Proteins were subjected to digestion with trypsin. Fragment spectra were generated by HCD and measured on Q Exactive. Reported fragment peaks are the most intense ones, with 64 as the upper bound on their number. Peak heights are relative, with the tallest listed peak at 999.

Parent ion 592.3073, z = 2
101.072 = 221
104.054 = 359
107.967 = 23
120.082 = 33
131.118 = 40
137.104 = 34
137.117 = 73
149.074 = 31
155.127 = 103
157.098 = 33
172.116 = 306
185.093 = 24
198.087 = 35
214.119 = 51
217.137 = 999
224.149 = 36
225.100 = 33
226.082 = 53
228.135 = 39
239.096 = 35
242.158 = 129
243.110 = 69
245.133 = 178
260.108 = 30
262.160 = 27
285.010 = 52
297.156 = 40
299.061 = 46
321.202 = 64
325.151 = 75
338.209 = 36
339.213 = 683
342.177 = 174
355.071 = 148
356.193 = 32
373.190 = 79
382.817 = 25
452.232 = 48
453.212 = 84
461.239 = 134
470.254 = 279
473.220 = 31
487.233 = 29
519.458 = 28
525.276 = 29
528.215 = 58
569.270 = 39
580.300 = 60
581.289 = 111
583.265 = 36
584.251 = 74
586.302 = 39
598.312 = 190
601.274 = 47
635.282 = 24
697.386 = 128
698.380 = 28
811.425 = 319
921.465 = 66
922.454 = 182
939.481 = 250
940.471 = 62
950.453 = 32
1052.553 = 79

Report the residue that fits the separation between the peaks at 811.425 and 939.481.
The spacing comes out at 128.056. That corresponds to glutamine (Q), residue mass 128.059.

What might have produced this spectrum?
MLQNVQMPSK[+8.0142]
ID confidence: 0.99

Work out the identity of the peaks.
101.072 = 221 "Q immonium"
104.054 = 359 "M immonium"
107.967 = 23 "unassigned"
120.082 = 33 "unassigned"
131.118 = 40 "unassigned"
137.104 = 34 "unassigned"
137.117 = 73 "y1-H2O"
149.074 = 31 "unassigned"
155.127 = 103 "y1"
157.098 = 33 "int PS-CO"
172.116 = 306 "unassigned"
185.093 = 24 "int PS"
198.087 = 35 "unassigned"
214.119 = 51 "int NV"
217.137 = 999 "a2"
224.149 = 36 "y2-H2O"
225.100 = 33 "unassigned"
226.082 = 53 "unassigned"
228.135 = 39 "int VQ"
239.096 = 35 "unassigned"
242.158 = 129 "y2"
243.110 = 69 "int QN"
245.133 = 178 "b2"
260.108 = 30 "int QM"
262.160 = 27 "unassigned"
285.010 = 52 "unassigned"
297.156 = 40 "unassigned"
299.061 = 46 "unassigned"
321.202 = 64 "y3-H2O"
325.151 = 75 "unassigned"
338.209 = 36 "unassigned"
339.213 = 683 "y3"
342.177 = 174 "int QNV"
355.071 = 148 "unassigned"
356.193 = 32 "int LQN"
373.190 = 79 "b3"
382.817 = 25 "unassigned"
452.232 = 48 "unassigned"
453.212 = 84 "unassigned"
461.239 = 134 "y8-H2O++"
470.254 = 279 "y4"
473.220 = 31 "int NVQM"
487.233 = 29 "b4"
519.458 = 28 "unassigned"
525.276 = 29 "unassigned"
528.215 = 58 "unassigned"
569.270 = 39 "b5-NH3"
580.300 = 60 "y5-H2O"
581.289 = 111 "y5-NH3"
583.265 = 36 "unassigned"
584.251 = 74 "unassigned"
586.302 = 39 "b5"
598.312 = 190 "y5"
601.274 = 47 "unassigned"
635.282 = 24 "unassigned"
697.386 = 128 "y6"
698.380 = 28 "unassigned"
811.425 = 319 "y7"
921.465 = 66 "y8-H2O"
922.454 = 182 "y8-NH3"
939.481 = 250 "y8"
940.471 = 62 "unassigned"
950.453 = 32 "unassigned"
1052.553 = 79 "unassigned"

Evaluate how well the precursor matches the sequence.
The theoretical value, m/z 592.3063, yields a relative error of +1.7 ppm.

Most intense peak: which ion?
The peak at m/z 217.137 is assigned to a2, which represents the first 2 residues (ML), charge 1+, minus CO.